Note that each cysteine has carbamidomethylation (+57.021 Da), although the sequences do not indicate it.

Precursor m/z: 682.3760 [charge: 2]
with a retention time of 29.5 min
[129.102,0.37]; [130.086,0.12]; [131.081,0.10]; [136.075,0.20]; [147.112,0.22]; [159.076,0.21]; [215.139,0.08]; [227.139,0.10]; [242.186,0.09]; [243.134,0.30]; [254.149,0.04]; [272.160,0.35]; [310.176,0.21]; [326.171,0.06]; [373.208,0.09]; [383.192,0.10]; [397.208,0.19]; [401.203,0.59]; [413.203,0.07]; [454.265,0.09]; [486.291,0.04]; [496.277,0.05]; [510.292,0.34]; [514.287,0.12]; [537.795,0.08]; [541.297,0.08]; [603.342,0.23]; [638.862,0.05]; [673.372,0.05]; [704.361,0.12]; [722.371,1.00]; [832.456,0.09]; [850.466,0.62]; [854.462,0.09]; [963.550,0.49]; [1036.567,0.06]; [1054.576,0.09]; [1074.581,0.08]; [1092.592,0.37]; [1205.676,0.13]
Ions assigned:
722.371 → y6
850.466 → y7
401.203 → b4
963.550 → y8
1092.592 → y9
129.102 → y1-H2O
272.160 → b3
510.292 → y4
243.134 → int. LE
603.342 → y10++
147.112 → y1
310.176 → y2
159.076 → b2
136.075 → immonium Y
397.208 → y3
1205.676 → y10
704.361 → y6-H2O
130.086 → y1-NH3
514.287 → b5
131.081 → a2
383.192 → b4-H2O
373.208 → a4
1054.576 → b10
854.462 → b8
832.456 → y7-H2O
454.265 → int. IKPD
242.186 → int. IK
215.139 → int. LE-CO
537.795 → y9-H2O++
1074.581 → y9-H2O
413.203 → int. PDIS
326.171 → int. PDI
1036.567 → b10-H2O
673.372 → p-H2O++
496.277 → b5-H2O
638.862 → y11++
254.149 → b3-H2O
486.291 → a5
Best match: SALEIKPDISYK
How sure: confident, 99%
Chemical formula: C62H102N14O20 | Precursor error: -1.5 ppm | Explained intensity: 98% | Backbone bonds with an ion: 10 of 11 | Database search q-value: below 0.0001 | Protein: Glucosamine-6-phosphate deaminase (nagB, A5FB65) | Species: Flavobacterium johnsoniae | Measured neutral mass: 1362.737 Da

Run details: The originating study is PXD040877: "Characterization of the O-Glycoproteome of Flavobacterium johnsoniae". Material from Flavobacterium johnsoniae UW101 was analysed. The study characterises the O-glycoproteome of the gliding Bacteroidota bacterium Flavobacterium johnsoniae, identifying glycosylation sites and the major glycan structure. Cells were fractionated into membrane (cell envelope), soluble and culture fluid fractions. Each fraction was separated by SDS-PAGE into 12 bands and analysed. Experimental condition: strain: UW101; extract: SDS-PAGE gel bands, trypsin digest. The proteins had been digested by trypsin. The data come from Orbitrap Fusion Lumos.